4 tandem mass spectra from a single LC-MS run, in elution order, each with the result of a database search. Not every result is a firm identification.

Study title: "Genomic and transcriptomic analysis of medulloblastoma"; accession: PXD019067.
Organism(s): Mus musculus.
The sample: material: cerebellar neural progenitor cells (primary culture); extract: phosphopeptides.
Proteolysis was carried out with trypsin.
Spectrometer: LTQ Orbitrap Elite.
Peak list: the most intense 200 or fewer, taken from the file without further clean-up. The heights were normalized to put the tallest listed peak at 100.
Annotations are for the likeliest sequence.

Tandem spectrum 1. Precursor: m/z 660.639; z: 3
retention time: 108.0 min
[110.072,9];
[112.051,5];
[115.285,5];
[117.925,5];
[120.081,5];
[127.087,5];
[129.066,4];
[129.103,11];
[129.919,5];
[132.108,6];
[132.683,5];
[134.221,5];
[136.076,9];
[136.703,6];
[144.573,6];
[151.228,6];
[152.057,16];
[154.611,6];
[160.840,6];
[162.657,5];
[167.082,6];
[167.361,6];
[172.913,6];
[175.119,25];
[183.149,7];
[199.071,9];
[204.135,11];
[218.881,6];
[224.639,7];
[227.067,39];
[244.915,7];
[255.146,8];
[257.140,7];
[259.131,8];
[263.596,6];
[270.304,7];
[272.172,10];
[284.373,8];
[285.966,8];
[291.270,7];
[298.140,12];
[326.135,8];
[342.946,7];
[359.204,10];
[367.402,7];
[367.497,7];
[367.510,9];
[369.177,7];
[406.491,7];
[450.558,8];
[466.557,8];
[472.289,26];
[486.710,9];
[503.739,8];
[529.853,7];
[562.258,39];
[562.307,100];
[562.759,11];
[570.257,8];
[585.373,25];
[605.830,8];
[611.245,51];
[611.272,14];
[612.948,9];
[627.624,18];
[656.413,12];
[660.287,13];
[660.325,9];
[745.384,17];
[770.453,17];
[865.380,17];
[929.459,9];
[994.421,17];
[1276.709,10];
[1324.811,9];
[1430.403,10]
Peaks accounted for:
175.119: y1+ +R
272.172: y2+ +P
359.204: y3+ +S
472.289: y4+ +L
585.373: y5+ +I
656.413: y6+ +A
770.453: y7+ +N
255.146: y2-NH3+
110.072: imm H
120.081: imm F
Sequence: SGQSFHGNS[+79.9663]EVNAILSPR, 0.40; alternatively SGQS[+79.9663]FHGNSEVNAILSPR, 0.35; alternatively S[+79.9663]GQSFHGNSEVNAILSPR, 0.15
The peaks do not settle the modification site.

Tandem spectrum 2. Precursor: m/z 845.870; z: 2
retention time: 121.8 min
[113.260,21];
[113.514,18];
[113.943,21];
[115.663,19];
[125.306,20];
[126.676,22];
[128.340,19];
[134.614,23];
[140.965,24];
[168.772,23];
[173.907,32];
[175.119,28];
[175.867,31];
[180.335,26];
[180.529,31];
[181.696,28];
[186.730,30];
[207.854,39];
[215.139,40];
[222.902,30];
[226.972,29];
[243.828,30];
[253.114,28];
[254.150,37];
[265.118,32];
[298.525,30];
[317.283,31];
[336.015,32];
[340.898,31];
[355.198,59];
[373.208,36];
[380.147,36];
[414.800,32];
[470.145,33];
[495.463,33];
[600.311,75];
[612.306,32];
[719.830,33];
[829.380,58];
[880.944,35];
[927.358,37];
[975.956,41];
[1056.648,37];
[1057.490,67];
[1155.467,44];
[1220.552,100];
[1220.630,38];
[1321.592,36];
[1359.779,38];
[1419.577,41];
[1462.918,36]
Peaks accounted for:
175.119: y1+ +R
927.358: y7+
1155.467: y9+ +DL
1419.577: y11+ +TY
373.208: b4+
600.311: y5-H3PO4+
829.380: y7-H3PO4+
1057.490: y9-H3PO4+
1220.552: y10-H3PO4+
1321.592: y11-H3PO4+
254.150: b3-H2O+
355.198: b4-H2O+
380.147: internal TYD
Sequence: ASITYDLNDNS[+79.9663]LER, 0.90

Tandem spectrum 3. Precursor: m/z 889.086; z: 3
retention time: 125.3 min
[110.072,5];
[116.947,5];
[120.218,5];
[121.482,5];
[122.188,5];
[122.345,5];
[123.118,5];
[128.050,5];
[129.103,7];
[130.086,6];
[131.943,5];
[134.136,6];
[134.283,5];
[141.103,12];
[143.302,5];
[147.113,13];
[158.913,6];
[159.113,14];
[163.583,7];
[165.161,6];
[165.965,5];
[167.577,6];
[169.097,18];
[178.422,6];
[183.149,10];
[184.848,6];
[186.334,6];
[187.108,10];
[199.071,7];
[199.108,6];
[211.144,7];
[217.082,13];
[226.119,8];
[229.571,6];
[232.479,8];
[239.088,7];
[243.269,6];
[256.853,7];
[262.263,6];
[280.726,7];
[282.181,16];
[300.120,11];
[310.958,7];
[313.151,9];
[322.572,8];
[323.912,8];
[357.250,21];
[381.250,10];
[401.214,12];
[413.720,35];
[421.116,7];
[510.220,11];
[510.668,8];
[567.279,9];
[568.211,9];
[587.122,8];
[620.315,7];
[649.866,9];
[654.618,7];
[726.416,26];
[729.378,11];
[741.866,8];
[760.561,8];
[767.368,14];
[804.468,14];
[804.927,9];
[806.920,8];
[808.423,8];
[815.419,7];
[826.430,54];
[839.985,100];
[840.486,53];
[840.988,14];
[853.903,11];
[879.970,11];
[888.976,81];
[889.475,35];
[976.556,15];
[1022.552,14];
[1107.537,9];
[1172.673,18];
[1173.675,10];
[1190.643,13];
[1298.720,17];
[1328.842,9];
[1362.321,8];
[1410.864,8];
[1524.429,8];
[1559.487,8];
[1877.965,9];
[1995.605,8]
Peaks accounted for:
147.113: y1+ +K
159.113: y3++ +GI
729.378: y7+
826.430: y8+ +P
413.720: y8++
1022.552: y10+ +PV
1190.643: y12+ +PA
199.108: b2+ +TP
129.103: y1-H2O+
130.086: y1-NH3+
808.423: y8-H2O+
806.920: y16-H3PO4++
567.279: b6-H2O+
510.220: internal PPAED
Sequence: TPTPSTPGDTQPNT[+79.9663]PAPVPPAEDGIK, 0.55; alternatively TPT[+79.9663]PSTPGDTQPNTPAPVPPAEDGIK, 0.15; alternatively TPTPST[+79.9663]PGDTQPNTPAPVPPAEDGIK, 0.05; alternatively TPTPS[+79.9663]TPGDTQPNTPAPVPPAEDGIK, 0.05
The peaks do not settle the modification site.

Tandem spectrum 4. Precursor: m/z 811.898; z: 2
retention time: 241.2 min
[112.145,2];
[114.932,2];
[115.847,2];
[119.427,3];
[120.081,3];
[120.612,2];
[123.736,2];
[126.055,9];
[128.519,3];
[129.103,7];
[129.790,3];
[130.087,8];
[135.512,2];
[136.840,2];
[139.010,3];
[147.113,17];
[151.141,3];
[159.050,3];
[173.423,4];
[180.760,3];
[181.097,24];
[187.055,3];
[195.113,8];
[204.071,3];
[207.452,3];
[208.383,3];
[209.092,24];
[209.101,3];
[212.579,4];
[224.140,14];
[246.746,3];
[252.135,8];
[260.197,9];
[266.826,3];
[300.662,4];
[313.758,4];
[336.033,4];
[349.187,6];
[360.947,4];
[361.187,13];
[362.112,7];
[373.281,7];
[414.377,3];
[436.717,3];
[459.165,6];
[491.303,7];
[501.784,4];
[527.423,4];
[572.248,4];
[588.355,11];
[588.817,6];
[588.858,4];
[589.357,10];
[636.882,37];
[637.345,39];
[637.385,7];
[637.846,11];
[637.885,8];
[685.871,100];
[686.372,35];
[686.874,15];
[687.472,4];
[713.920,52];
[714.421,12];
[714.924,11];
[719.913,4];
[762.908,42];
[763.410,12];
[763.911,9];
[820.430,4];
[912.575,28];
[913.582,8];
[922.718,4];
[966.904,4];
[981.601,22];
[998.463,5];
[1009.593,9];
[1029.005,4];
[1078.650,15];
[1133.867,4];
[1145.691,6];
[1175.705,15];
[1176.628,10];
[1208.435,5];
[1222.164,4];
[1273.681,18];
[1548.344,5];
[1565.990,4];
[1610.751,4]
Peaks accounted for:
147.113: y1+ +K
260.197: y2+ +L
373.281: y3+ +L
912.575: y8+
1176.628: y10+ +PS[+79.9663]
588.817: y10++
1273.681: y11+ +P
637.345: y11++
685.871: y12++ +P
129.103: y1-H2O+
130.087: y1-NH3+
981.601: y9-H3PO4+
491.303: y9-H3PO4++
1078.650: y10-H3PO4+
1175.705: y11-H3PO4+
588.355: y11-H3PO4++
636.882: y12-H3PO4++
252.135: b3-H3PO4+
349.187: b4-H3PO4+
762.908: precursor-H3PO4++
195.113: internal PP
362.112: internal PPS[+79.9663]
459.165: internal PPPS[+79.9663]
572.248: internal PPS[+79.9663]PL
588.858: y11-H3PO4++ 13C
637.385: y12-H3PO4++ 13C
637.846: y11++ 13C
637.885: y12-H3PO4++ 13C2
686.372: y12++ 13C
686.874: y12++ 13C2
763.410: precursor-H3PO4++ 13C
763.911: precursor-H3PO4++ 13C2
913.582: y8+ 13C
Sequence: AT[+79.9663]PPPS[+79.9663]PLLSELLK, 0.98